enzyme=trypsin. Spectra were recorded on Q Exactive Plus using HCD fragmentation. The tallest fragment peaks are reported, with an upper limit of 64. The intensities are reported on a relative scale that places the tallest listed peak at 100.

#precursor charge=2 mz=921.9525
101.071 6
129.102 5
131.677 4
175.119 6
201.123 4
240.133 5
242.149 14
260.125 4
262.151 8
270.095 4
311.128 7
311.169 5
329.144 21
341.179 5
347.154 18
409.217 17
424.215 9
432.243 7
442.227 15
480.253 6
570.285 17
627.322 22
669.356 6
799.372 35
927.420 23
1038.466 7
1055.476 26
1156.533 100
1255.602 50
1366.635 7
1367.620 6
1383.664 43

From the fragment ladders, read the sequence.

Neutral precursor mass: 1841.890 Da, from m/z 921.9525 at charge 2+.

Take water plus a proton (19.018) as the start and read the y series from the C-terminus:
y1 175.119: +156.101 = R
y2 262.151: +87.032 = S
y3 409.217: +147.066 = F
y4 480.253: +71.036 = A
y5 627.322: +147.069 = F
y7 799.372: +172.050 = maybe D + G; order not shown
y8 927.420: +128.048 = Q
y9 1055.476: +128.056 = Q
y10 1156.533: +101.057 = T
y11 1255.602: +99.069 = V
y12 1383.664: +128.062 = Q
Last y -> MH+ (whole peptide): 459.23 = a gap, left open

b ladder (N-terminus first), start = proton (1.007):
b ion 260.125: +259.118 = maybe C + R, or K + M, or M + Q; order not shown
b ion 347.154: +87.029 = S

From b 347.154, y 1383.664 and the neutral mass: 113.09 = L/I

Sequence with mass gaps: (259.118 Da)SLQVTQQ(172.050 Da)FAFSR. L is written for L/I.

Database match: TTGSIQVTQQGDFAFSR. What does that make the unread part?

259.118 = TTG (calculated 259.117)
172.050 = GD (calculated 172.048)
Its calculated mass is 1841.891 Da, and the precursor gives 1841.890.

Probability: 0.99
Peaks accounted for:
1156.533 → y10
1255.602 → y11
1383.664 → y12
799.372 → y7
1055.476 → y9
927.420 → y8
627.322 → y5
329.144 → b4-H2O
347.154 → b4
570.285 → b6-H2O
409.217 → y3
442.227 → b5-H2O
242.149 → internal-IQ
262.151 → y2
1366.635 → y12-NH3
1038.466 → y9-NH3
480.253 → y4
175.119 → y1
669.356 → b7-H2O
101.071 → imm(Q)
260.125 → b3
201.123 → internal-SI